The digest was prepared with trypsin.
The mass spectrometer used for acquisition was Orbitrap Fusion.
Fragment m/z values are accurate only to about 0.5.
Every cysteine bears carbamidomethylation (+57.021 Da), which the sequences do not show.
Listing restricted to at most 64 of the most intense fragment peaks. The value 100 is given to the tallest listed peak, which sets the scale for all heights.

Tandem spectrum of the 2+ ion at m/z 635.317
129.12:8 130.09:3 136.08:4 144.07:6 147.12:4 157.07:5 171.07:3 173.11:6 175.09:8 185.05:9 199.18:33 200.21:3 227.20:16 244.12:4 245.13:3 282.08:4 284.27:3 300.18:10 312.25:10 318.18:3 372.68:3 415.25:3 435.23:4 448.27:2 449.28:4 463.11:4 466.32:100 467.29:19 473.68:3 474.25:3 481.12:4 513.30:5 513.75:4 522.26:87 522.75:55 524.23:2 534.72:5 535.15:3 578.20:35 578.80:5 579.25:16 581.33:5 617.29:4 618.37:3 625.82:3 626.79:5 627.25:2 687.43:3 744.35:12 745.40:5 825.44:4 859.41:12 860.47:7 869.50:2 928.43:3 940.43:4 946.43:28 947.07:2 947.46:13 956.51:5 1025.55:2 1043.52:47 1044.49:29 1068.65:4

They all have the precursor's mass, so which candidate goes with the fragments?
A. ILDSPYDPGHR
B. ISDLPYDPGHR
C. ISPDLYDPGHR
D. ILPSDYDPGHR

D, i.e. ILPSDYDPGHR. A count of matched b and y ions gives 11 for A, 8 for B, 8 for C and 13 for D.

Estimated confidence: 0.99
Interpreted peaks:
175.09: y1
312.25: y2
466.32: y4
581.33: y5
744.35: y6
372.68: y6 2+
859.41: y7
946.43: y8
1043.52: y9
522.26: y9 2+
578.80: y10 2+
227.20: b2
157.07: y1-H2O
448.27: y4-H2O
449.28: y4-NH3
928.43: y8-H2O
1025.55: y9-H2O
940.43: b9-H2O
199.18: a2
136.08: imm Y
467.29: y4 iso1
745.40: y6 iso1
860.47: y7 iso1
1044.49: y9 iso1